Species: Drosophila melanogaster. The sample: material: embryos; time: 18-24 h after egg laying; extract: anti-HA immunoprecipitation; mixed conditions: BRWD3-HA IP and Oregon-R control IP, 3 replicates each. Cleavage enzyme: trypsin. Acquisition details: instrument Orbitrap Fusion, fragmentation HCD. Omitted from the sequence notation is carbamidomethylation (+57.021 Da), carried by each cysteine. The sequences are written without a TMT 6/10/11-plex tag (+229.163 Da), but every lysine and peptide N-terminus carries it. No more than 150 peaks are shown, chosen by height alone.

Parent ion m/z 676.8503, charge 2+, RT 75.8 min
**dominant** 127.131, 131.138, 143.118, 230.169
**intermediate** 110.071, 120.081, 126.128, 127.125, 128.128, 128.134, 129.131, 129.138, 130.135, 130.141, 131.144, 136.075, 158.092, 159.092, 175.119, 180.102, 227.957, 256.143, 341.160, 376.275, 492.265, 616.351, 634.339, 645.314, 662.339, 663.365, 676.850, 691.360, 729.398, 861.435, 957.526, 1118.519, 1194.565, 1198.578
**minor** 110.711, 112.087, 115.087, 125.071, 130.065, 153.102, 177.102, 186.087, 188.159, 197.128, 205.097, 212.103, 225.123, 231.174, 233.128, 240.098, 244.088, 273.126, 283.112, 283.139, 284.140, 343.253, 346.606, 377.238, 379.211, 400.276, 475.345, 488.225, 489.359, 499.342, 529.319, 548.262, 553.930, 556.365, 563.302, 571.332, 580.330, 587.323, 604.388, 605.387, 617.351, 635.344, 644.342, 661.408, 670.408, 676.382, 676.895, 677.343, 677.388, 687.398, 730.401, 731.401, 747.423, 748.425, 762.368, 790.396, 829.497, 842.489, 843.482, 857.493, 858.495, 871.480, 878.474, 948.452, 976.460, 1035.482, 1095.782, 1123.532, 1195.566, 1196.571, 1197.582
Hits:
1. FDAQPWGFR 0.99
Calculated mass: 1351.6876 Da
Matched intensity: 56%
Bonds covered: 6 of 8
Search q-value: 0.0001
Taxon: Drosophila melanogaster
Annotation:
131.138 tag reporter
127.131 tag reporter
230.169 whole tag
676.850 parent++
131.144 tag reporter
126.128 tag reporter
129.131 tag reporter
691.360 b4+
129.138 tag reporter
130.135 tag reporter
128.134 tag reporter
861.435 y7+
128.128 tag reporter
492.265 b2+
175.119 y1+
120.081 imm(F)
127.125 tag reporter
130.141 tag reporter
159.092 imm(W)
645.314 y5-NH3+
663.365 a4+
158.092 y1-NH3+
662.339 y5+
341.160 internal-PWG
563.302 b3+
377.238 b1+
112.087 imm(R-NH3)
976.460 y8+
790.396 y6+
379.211 y3+
488.225 internal-PWGF
548.262 y4-NH3+
231.174 whole tag isotope